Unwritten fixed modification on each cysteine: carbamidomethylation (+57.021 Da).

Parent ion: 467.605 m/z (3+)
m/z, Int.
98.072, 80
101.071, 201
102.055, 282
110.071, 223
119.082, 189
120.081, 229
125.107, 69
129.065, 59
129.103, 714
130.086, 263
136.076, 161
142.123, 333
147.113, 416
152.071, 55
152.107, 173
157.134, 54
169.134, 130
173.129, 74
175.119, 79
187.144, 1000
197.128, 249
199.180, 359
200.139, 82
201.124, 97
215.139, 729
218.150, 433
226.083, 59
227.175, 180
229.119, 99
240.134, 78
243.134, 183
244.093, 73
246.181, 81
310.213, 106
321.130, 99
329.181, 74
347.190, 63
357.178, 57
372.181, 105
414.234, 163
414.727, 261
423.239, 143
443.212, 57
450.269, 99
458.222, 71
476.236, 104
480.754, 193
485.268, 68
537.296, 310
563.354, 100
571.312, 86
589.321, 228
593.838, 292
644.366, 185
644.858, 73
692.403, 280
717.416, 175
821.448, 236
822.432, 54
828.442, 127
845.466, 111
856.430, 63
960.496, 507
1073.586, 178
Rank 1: LTLLDQKLEEAK
Probability correct: 99%
Modifications: none; Intensity explained: 73%; Bonds covered: 11 of 11; Observed mass: 1399.793 Da; Residues whose order the peaks leave open: none
Fragment matches: 101.071 imm(Q), 102.055 imm(E), 129.103 y1-H2O, 130.086 y1-NH3, 147.113 y1, 187.144 a2, 197.128 b2-H2O, 199.180 int(LL-CO), 200.139 y2-H2O, 201.124 y2-NH3, 215.139 b2, 218.150 y2, 227.175 int(LL), 229.119 int(LD), 243.134 int(LE), 244.093 int(DQ), 310.213 b3-H2O, 329.181 y3-H2O, 347.190 y3, 357.178 int(LDQ), 414.234 y7-H2O++, 414.727 y7-NH3++, 423.239 y7++, 443.212 int(LEEA), 458.222 y4-H2O, 476.236 y4, 480.754 y8++, 537.296 y9++, 571.312 y5-H2O, 589.321 y5, 593.838 y10++, 644.366 y11++, 717.416 y6, 828.442 y7-NH3, 845.466 y7, 960.496 y8, 1073.586 y9

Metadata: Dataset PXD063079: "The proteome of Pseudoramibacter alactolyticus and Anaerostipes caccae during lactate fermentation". Species in the dataset: Anaerostipes caccae and Pseudoramibacter alactolyticus. The protease here was trypsin. The fragmentation method was HCD, and the measurements were made on Q Exactive.